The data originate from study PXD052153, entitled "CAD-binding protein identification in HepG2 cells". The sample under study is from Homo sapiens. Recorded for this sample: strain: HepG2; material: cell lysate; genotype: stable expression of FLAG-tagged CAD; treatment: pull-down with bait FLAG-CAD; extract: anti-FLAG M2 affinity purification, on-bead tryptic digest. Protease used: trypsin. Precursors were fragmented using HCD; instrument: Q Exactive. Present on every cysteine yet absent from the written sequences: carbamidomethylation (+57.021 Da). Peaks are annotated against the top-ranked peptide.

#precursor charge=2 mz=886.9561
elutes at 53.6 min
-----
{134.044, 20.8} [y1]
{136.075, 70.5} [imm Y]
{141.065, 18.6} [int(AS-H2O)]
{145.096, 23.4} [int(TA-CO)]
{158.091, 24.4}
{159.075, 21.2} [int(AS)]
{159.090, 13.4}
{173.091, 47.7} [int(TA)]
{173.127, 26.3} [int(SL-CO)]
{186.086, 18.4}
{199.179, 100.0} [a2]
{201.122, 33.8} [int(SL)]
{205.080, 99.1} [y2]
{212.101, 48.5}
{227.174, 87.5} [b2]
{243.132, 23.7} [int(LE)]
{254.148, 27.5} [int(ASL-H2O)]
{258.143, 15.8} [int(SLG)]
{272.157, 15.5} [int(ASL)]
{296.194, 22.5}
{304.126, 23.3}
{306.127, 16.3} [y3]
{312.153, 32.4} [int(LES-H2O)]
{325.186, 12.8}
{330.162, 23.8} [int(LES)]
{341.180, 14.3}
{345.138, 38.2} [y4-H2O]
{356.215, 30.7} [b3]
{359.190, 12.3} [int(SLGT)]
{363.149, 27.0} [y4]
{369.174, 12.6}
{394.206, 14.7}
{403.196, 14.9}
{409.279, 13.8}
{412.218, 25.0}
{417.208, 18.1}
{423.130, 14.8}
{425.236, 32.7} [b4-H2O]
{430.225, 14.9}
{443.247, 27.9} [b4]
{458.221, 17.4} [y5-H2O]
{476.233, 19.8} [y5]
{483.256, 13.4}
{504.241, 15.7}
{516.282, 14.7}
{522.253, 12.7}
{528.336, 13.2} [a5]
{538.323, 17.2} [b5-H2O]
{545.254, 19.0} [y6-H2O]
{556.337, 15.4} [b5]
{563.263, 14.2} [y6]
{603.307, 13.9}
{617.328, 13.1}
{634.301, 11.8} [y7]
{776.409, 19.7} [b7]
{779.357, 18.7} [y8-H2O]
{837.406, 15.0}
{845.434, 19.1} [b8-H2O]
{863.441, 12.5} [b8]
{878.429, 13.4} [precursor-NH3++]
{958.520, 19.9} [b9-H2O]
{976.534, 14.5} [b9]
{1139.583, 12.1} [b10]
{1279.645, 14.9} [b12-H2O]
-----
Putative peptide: LLESLGYSLYASLGTAD
Estimated confidence: near certain, 99%
Competing matches: -
Elemental formula: C80H125N17O28 | Calculated mass: 1771.8880 Da | Mass error: +5.4 ppm | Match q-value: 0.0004 | Protein match: Multifunctional protein CAD (CAD, P27708) | Measured neutral mass: 1771.898 Da | Residues whose order the peaks leave open: G6-Y7